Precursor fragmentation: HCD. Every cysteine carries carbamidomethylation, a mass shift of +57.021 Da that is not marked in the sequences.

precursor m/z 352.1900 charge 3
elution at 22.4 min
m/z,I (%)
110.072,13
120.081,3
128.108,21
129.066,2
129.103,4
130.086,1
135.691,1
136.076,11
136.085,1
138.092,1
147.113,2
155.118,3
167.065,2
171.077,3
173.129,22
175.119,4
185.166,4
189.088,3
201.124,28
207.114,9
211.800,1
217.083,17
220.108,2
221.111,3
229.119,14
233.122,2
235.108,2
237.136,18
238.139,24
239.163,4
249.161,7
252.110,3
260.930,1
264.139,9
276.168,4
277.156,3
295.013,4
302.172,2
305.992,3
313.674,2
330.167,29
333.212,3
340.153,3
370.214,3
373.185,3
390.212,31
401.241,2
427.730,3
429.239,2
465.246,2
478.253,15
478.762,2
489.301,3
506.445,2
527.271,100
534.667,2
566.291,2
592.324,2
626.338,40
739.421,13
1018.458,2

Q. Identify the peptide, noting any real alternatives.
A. VTDLVHNTR, high

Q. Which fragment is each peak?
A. 175.119: y1 | 276.168: y2 | 390.212: y3 | 527.271: y4 | 264.139: y4++ | 626.338: y5 | 313.674: y5++ | 739.421: y6 | 370.214: y6++ | 427.730: y7++ | 478.253: y8++ | 201.124: b2 | 429.239: b4 | 373.185: y3-NH3 | 173.129: a2 | 401.241: a4 | 189.088: internal TD-CO | 217.083: internal TD | 229.119: internal DL | 237.136: internal VH | 252.110: internal HN | 330.167: internal TDL | 465.246: internal DLVH | 110.072: imm. H

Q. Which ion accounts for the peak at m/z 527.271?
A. Peak at m/z 527.271, assigned y4: the last 4 residues (HNTR), charge 1+.

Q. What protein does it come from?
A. Carboxypeptidase D (CPD, O75976), residues 591 to 599.

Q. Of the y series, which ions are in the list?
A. y1, y2, y3, y4, y5, y6, y7 and y8.

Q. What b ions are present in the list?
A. b2 and b4.